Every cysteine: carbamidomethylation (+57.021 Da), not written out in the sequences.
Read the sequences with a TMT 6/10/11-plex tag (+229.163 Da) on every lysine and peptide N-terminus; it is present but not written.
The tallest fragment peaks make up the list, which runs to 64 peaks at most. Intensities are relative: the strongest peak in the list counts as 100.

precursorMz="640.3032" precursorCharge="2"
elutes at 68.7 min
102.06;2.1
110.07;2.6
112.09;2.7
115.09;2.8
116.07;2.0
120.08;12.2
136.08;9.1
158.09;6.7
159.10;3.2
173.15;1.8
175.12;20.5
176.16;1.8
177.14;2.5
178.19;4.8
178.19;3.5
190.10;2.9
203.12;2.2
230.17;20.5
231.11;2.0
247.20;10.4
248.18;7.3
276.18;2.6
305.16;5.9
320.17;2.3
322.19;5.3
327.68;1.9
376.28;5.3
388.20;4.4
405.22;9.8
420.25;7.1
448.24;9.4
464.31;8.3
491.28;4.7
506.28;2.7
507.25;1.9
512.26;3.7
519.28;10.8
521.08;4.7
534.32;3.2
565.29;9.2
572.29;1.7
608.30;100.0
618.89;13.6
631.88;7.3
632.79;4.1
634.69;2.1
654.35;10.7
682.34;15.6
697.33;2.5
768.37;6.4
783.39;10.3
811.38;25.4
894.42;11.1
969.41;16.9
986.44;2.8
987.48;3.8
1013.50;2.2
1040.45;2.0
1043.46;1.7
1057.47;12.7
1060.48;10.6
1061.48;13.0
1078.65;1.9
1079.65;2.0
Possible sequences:
1. W[Dioxidation]AYEM[Oxidation]FR | 0.90
Mods: dioxidation on W1 and oxidation on M5; Calculated monoisotopic mass: 1278.5906 Da; Mass error: +1.0 ppm; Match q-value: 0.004; From protein: Acetyl-CoA carboxylase 2 (ACACB, O00763); Taxon: Homo sapiens; Neutral mass: 1278.592 Da
Matched peaks:
102.06;2.1 immonium E
110.07;2.6 unassigned
112.09;2.7 immonium R-NH3
115.09;2.8 unassigned
116.07;2.0 unassigned
120.08;12.2 immonium F
136.08;9.1 immonium Y
158.09;6.7 y1-NH3
159.10;3.2 unassigned
173.15;1.8 unassigned
175.12;20.5 y1
176.16;1.8 unassigned
177.14;2.5 unassigned
178.19;4.8 unassigned
178.19;3.5 unassigned
190.10;2.9 unassigned
203.12;2.2 unassigned
230.17;20.5 whole tag
231.11;2.0 unassigned
247.20;10.4 unassigned
248.18;7.3 unassigned
276.18;2.6 unassigned
305.16;5.9 y2-NH3
320.17;2.3 unassigned
322.19;5.3 y2
327.68;1.9 unassigned
376.28;5.3 unassigned
388.20;4.4 unassigned
405.22;9.8 y3-CH4SO
420.25;7.1 a1
448.24;9.4 b1
464.31;8.3 unassigned
491.28;4.7 a2
506.28;2.7 unassigned
507.25;1.9 unassigned
512.26;3.7 unassigned
519.28;10.8 b2
521.08;4.7 unassigned
534.32;3.2 unassigned
565.29;9.2 unassigned
572.29;1.7 unassigned
608.30;100.0 precursor-CH4SO(2+)
618.89;13.6 unassigned
631.88;7.3 unassigned
632.79;4.1 unassigned
634.69;2.1 unassigned
654.35;10.7 a3
682.34;15.6 b3
697.33;2.5 y5-CH4SO
768.37;6.4 y6-CH4SO
783.39;10.3 a4
811.38;25.4 b4
894.42;11.1 b5-CH4SO
969.41;16.9 unassigned
986.44;2.8 unassigned
987.48;3.8 unassigned
1013.50;2.2 unassigned
1040.45;2.0 unassigned
1043.46;1.7 unassigned
1057.47;12.7 unassigned
1060.48;10.6 unassigned
1061.48;13.0 unassigned
1078.65;1.9 unassigned
1079.65;2.0 unassigned

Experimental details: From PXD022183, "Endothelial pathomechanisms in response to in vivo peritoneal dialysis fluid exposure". The sample analysed here came from Homo sapiens. The proteins were cleaved with trypsin. Instrument: Q Exactive, HCD.